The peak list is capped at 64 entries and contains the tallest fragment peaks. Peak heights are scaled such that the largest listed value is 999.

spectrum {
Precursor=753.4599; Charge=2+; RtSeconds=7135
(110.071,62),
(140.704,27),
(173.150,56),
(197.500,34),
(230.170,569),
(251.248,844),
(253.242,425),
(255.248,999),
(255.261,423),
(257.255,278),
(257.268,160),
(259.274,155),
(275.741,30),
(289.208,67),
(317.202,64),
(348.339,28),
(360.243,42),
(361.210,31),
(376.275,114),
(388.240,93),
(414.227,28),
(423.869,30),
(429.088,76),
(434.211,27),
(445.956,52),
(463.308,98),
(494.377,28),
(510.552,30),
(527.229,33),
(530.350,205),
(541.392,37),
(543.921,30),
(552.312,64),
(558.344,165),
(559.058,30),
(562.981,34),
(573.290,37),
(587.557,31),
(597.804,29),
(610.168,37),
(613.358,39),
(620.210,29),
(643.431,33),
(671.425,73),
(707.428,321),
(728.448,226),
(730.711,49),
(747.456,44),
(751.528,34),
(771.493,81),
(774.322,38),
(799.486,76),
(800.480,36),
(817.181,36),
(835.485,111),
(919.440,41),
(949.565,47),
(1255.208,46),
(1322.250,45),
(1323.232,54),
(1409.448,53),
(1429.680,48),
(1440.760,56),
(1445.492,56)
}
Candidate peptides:
1. [TMT6plex]-SAGIIGAPFSK[TMT6plex] - firm, 99%
Modified residues: a TMT 6/10/11-plex tag on the N-terminus and a TMT 6/10/11-plex tag on K11
Molecular formula: C64[13C]8H118N14[15N]2O18
Monoisotopic mass: 1504.9019 Da
Mass error: +2.2 ppm
Share of listed intensity explained: 32%
Bonds covered: 8 of 10
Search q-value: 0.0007
Source protein: Arginase (A0A3Q2DDG9)
Position in protein: 40-50
Order not shown by the fragments: G3-I4, P8-F9
What each peak is: 376.275 is y1+, 463.308 is y2+, 707.428 is y4+, 835.485 is y6+, 317.202 is b1+, 388.240 is b2+, 558.344 is b4+, 671.425 is b5+, 728.448 is b6+, 799.486 is b7+, 289.208 is a1+, 360.243 is a2+, 530.350 is a4+, 643.431 is a5+, 771.493 is a7+, 230.170 is cleaved tag

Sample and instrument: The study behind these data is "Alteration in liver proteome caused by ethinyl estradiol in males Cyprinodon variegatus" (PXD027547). Taxonomy: Cyprinodon variegatus. Sample conditions: run type: fraction series; material: liver; sex: male; TMT mix: 5 ethinyl estradiol 100 ng/L pools and 5 solvent control (DMSO) pools; time: 7 days exposure. Digestion protease: trypsin. The measurements were made on LTQ Orbitrap Elite.